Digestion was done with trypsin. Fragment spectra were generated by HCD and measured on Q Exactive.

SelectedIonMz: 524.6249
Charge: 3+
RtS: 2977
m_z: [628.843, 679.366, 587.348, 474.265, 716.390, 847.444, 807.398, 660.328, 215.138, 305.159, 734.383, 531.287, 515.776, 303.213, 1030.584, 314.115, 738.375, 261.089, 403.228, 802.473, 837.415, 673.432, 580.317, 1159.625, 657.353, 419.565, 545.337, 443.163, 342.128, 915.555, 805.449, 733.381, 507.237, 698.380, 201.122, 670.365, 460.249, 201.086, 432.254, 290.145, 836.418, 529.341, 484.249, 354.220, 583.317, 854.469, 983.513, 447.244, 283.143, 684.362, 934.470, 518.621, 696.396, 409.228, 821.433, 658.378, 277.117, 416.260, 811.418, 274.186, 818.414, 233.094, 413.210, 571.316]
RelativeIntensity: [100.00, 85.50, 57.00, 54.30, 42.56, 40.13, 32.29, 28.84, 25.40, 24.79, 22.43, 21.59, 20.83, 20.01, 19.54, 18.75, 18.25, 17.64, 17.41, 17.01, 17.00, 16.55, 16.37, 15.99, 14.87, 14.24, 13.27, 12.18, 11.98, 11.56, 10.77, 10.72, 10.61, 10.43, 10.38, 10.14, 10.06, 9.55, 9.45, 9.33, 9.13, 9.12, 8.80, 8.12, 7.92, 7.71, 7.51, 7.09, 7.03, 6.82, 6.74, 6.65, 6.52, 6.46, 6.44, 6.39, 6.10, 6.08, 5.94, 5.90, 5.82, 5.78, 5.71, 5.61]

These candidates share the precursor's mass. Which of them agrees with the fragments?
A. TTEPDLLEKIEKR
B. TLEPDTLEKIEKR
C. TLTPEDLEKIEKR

Answer C: TLTPEDLEKIEKR. How many b and y ions does each candidate match? 6 for A, 8 for B and 12 for C.

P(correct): 0.99
Annotation: 215.138 b2; 303.213 y2; 342.128 internal PED; 419.565 y10+++; 432.254 y3; 518.621 p-H2O+++; 545.337 y4; 571.316 y9-H2O++; 580.317 y9++; 628.843 y10++; 670.365 y11-H2O++; 673.432 y5; 679.366 y11++; 802.473 y6; 915.555 y7; 1030.584 y8; 1159.625 y9